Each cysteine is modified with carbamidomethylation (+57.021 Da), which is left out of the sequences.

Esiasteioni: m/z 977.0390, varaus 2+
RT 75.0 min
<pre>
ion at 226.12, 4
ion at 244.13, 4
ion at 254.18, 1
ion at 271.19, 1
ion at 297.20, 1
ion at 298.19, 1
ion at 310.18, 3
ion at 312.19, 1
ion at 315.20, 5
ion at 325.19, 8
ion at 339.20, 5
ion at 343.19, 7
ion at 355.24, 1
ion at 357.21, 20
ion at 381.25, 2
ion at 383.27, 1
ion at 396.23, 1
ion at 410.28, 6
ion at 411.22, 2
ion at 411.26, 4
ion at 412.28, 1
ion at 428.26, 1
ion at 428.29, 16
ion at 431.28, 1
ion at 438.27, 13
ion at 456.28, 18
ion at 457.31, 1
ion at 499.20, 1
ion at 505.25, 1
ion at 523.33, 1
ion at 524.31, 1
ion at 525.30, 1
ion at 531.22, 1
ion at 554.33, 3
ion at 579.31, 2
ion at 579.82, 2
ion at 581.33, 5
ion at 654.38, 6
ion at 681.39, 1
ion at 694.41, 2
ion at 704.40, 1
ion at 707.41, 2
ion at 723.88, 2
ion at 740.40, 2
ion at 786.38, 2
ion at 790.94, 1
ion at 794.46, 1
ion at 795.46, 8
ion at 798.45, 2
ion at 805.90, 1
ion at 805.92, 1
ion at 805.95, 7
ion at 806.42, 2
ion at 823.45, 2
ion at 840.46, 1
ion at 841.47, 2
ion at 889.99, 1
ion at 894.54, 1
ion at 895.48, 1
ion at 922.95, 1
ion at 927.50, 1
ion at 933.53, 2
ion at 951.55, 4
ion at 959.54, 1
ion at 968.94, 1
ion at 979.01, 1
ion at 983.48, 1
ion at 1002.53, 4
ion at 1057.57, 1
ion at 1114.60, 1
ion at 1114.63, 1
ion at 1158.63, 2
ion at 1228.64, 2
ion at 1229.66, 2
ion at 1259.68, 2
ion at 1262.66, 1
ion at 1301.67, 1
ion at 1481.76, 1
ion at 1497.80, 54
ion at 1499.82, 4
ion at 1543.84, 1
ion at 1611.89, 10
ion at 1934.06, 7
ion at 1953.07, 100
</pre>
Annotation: 310.18 y2, 411.22 y3, 524.31 y4, 581.33 y5, 694.41 y6, 795.46 y7, 894.54 y8, 951.55 y9, 1114.63 y10, 1228.64 y11, 1497.80 y14, 805.95 y15++, 927.50 y18++, 244.13 b3, 343.19 b4, 456.28 b5, 654.38 b7, 1002.53 b10, 1158.63 b12, 1259.68 b13, 933.53 y9-H2O, 740.40 y14-H2O++, 889.99 y17-H2O++, 226.12 b3-H2O, 325.19 b4-H2O, 438.27 b5-H2O, 707.41 b8-H2O, 315.20 a4, 428.29 a5, 1953.07 parent, 357.21 int GSVL, 411.26 int VLPT
Best match: VGSVLPTANYGVTLGLTYK 0.99
Modifications: none; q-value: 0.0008; Protein: TonB-linked outer membrane protein, SusC/RagA family (SAMN05444388_10450, A0A1M5M556); Residues: 837-855; Organism: Flavobacterium johnsoniae; Precursor neutral mass: 1952.063 Da

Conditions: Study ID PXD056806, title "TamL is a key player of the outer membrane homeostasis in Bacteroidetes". The sample was sourced from Flavobacterium johnsoniae. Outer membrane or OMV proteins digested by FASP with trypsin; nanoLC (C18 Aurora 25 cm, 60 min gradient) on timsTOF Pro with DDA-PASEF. The sample: medium: CYE medium. The sample was digested using trypsin. Spectra were acquired on timsTOF Pro.